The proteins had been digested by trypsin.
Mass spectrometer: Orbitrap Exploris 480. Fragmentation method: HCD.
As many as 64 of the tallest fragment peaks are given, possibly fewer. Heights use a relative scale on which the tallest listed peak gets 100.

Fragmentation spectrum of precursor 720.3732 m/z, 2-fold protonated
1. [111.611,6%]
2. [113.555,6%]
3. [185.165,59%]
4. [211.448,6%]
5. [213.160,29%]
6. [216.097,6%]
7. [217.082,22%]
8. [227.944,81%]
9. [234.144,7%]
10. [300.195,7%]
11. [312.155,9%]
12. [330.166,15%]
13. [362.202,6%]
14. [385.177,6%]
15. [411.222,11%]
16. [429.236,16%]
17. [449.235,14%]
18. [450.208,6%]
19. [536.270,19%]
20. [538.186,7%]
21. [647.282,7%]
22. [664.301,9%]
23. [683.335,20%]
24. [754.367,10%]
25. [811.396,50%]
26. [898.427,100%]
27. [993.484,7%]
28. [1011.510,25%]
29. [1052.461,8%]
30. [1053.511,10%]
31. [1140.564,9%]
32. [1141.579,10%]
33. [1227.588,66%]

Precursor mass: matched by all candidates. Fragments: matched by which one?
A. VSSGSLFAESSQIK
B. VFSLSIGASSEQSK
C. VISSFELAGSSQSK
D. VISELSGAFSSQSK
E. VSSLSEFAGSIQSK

Selected: D, VISELSGAFSSQSK.

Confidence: 99%
Assigned peaks: a2 = 185.165, b2 = 213.160, internal SQ = 216.097, internal SE = 217.082, y2 = 234.144, b3 = 300.195, internal ISE-H2O = 312.155, internal ISE = 330.166, y3 = 362.202, b4-H2O = 411.222, b4 = 429.236, y4 = 449.235, y5 = 536.270, y6 = 683.335, y7 = 754.367, y8 = 811.396, y9 = 898.427, y10 = 1011.510, y11 = 1140.564, y12 = 1227.588